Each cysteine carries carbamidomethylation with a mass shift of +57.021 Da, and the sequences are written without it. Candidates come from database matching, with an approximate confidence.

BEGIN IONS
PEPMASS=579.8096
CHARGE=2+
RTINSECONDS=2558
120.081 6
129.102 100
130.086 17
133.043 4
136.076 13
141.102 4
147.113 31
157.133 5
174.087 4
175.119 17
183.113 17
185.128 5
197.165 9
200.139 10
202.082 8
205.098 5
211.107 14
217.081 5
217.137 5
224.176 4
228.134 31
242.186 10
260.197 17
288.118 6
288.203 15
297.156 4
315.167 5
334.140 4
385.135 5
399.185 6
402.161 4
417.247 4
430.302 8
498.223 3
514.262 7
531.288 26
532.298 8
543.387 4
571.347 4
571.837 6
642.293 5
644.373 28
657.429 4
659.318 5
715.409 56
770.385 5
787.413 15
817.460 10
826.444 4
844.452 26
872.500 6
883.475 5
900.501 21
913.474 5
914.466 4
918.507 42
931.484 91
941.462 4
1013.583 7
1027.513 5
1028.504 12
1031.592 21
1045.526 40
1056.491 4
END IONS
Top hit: INSEAINELR
Match confidence: 0.99
Modified residues: none | Monoisotopic mass: 1157.6041 Da | Matched intensity: 50% | Source protein: Methyl-accepting chemotaxis protein (Ferpe_0419, H9UAL6) | Species: Fervidobacterium pennivorans | Neutral mass: 1157.605 Da | Residues the ladder does not order: none
Labelled peaks: y8 at 931.484; y6 at 715.409; y9 at 1045.526; b2 at 228.134; y5 at 644.373; y4 at 531.288; y7 at 844.452; y1 at 175.119; y2 at 288.203; b2-NH3 at 211.107; y9-NH3 at 1028.504; a2 at 200.139; int. NS at 202.082; y4-NH3 at 514.262; int. SEA at 288.118; int. SE at 217.081; b3 at 315.167; int. AI-CO at 157.133; y9-H2O at 1027.513; y8-H2O at 913.474; int. AI at 185.128; y3 at 417.247; int. NSEA at 402.161; b3-H2O at 297.156; y7-H2O at 826.444; int. NS-CO at 174.087; b5-NH3 at 498.223
Likely interfering peptide: KLTCNLGILK, charge 2, m/z 580.35; its peaks: y1 at 147.113; b2 at 242.186; y2 at 260.197; y4 at 430.302; y5 at 543.387; y6 at 657.429; b7 at 787.413; y7 at 817.460; b8 at 900.501; y8 at 918.507; b9 at 1013.583; y9 at 1031.592

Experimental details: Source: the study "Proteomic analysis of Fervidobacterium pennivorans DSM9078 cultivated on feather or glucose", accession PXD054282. Taxonomy: Fervidobacterium pennivorans DSM 9078. Conditions of this sample: strain: DSM 9078; genome: CP003260. Enzyme: trypsin. Tandem mass spectra were obtained on Orbitrap Exploris 480.